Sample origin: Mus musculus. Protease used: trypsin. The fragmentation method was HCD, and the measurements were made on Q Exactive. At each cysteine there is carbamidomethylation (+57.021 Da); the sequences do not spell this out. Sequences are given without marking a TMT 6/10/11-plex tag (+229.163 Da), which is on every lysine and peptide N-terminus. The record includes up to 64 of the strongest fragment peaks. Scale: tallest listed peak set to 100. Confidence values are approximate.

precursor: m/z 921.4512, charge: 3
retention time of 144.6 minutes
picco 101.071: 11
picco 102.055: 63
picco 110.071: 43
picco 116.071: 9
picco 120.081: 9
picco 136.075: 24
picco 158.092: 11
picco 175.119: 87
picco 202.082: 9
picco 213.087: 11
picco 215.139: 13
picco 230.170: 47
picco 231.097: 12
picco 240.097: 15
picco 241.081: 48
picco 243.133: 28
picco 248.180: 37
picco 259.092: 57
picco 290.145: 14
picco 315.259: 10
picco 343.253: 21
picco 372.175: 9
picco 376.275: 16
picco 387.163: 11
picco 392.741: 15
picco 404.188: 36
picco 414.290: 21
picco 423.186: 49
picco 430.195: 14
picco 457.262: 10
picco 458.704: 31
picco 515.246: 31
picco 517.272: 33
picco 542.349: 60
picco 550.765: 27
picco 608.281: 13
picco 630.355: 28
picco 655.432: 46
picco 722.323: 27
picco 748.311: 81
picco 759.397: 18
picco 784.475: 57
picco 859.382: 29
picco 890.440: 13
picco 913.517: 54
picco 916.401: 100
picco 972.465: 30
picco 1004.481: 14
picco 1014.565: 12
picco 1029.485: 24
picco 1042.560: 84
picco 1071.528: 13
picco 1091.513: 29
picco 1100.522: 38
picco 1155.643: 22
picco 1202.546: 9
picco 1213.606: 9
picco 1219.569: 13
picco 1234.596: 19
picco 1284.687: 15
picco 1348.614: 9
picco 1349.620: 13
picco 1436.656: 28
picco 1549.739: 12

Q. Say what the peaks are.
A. y1 (175.12) | y5 (608.28) | y6 (722.32) | y7 (859.38) | y7++ (430.20) | y8 (972.47) | y9 (1071.53) | y10 (1234.60) | y11 (1349.62) | y12 (1436.66) | y13 (1549.74) | b4 (748.31) | b6 (916.40) | b7 (1029.49) | b8 (1100.52) | b9 (1213.61) | y1-NH3 (158.09) | imm E (102.06) | imm H (110.07) | imm Y (136.08) | tag ion (230.17)

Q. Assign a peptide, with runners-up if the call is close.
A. NECDPALALLSDYVLHNSNTMR, 99%
Apparently also in the isolation window: IAQLEEELEEEQSNMELLNDR [z=3] - y2 (290.15) | y3 (404.19) | b2 (414.29) | y4 (517.27) | b3 (542.35) | y5 (630.36) | b4 (655.43) | y6 (759.40) | b5 (784.48) | y7 (890.44) | b6 (913.52) | y8 (1004.48) | b7 (1042.56) | y9 (1091.51) | b8 (1155.64) | y10 (1219.57) | b9 (1284.69) | y11 (1348.61)